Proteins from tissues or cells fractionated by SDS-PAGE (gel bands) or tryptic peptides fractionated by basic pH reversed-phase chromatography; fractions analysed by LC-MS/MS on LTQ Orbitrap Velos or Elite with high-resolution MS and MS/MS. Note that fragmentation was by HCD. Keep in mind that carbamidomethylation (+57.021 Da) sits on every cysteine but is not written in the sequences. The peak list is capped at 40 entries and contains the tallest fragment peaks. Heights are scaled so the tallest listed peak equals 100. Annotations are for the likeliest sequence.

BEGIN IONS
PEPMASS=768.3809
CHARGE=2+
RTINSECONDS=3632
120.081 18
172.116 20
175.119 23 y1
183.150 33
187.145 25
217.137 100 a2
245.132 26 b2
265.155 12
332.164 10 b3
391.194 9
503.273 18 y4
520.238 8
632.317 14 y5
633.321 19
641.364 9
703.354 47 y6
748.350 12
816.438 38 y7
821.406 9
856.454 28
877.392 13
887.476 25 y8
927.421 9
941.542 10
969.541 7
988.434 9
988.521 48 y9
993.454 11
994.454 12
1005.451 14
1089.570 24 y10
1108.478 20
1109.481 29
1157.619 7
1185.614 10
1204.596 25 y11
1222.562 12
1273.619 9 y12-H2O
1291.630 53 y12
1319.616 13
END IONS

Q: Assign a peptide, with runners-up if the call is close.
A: MLSN[Deamidated]TTAIAEAWAR
Chance of being right: 99%